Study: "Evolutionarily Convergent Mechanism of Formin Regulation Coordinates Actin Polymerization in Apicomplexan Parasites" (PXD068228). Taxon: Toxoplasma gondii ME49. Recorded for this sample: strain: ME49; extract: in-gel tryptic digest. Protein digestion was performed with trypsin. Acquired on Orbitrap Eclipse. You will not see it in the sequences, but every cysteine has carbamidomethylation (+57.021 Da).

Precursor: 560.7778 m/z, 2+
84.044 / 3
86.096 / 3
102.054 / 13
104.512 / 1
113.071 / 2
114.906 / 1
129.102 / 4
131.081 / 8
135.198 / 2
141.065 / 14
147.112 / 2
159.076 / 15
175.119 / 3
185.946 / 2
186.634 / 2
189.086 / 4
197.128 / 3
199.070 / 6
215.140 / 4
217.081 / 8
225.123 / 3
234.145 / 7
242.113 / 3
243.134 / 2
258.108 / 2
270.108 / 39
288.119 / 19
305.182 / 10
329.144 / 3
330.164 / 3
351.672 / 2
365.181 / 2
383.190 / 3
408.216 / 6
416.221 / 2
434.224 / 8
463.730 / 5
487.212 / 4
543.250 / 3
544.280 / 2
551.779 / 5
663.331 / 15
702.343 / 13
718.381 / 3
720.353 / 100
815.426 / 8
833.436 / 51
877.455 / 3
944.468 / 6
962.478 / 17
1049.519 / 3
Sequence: ASELGTQEASK
Match confidence: high
Formula: C45H77N13O20
Monoisotopic mass: 1119.5408 Da
Intensity explained: 89%
Bonds covered: 9 of 10
Protein match: NUP210 Ig-like domain-containing protein (TGME49_297745, S8GJZ6)
Neutral mass: 1119.541 Da
Annotated peaks: 147.112 = y1 | 234.145 = y2 | 305.182 = y3 | 434.224 = y4 | 663.331 = y6 | 720.353 = y7 | 833.436 = y8 | 962.478 = y9 | 1049.519 = y10 | 159.076 = b2 | 288.119 = b3 | 129.102 = y1-18 | 702.343 = y7-18 | 351.672 = y7-18^2+ | 815.426 = y8-18 | 408.216 = y8-18^2+ | 944.468 = y9-18 | 141.065 = b2-18 | 270.108 = b3-18 | 383.190 = b4-18 | 131.081 = a2 | 189.086 = internal SE-28 | 199.070 = internal SE-18 | 215.140 = internal EL-28 | 217.081 = internal SE | 225.123 = internal EL-18 | 243.134 = internal EL | 258.108 = internal QE | 329.144 = internal QEA | 330.164 = internal SEL | 84.044 = immonium E-18 | 86.096 = immonium L/I | 102.054 = immonium E